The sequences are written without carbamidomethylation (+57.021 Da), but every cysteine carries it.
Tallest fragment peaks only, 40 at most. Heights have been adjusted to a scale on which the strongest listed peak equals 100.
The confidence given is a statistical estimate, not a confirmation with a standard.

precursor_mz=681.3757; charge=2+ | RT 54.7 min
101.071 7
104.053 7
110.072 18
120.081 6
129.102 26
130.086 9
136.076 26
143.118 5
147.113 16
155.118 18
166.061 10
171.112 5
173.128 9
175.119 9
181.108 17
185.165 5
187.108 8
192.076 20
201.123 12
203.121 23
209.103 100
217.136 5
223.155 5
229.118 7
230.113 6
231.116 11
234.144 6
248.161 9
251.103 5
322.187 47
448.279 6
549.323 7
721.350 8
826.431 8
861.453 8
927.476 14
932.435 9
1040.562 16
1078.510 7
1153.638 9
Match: AHIITGGYTSLTK
How sure: near certain
Formula: C61H100N16O19; Precursor mass error: +1.3 ppm; Intensity explained: 64%; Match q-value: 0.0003; Neutral mass: 1360.737 Da
Marked peaks: 209.103 -> b2 | 322.187 -> b3 | 136.076 -> imm(Y) | 129.102 -> y1-H2O | 110.072 -> imm(H) | 181.108 -> a2 | 147.113 -> y1 | 1040.562 -> y10 | 927.476 -> y9 | 201.123 -> internal SL | 1153.638 -> y11 | 173.128 -> internal SL-CO | 248.161 -> y2 | 130.086 -> y1-NH3 | 826.431 -> y8 | 549.323 -> y5 | 448.279 -> y4

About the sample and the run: Fecal proteins reduced (DTT), alkylated (iodoacetamide), SP3 bead clean-up, trypsin digestion, two peptide elution fractions; nanoLC on Acclaim PepMap C18 coupled via TriVersa NanoMate to Q Exactive HF, full MS 350-1550 m/z at 120,000 resolution, label-free. Recorded for this sample: organism: human gut metagenome; material: feces. Digestion: trypsin. The measurements were made on Q Exactive HF.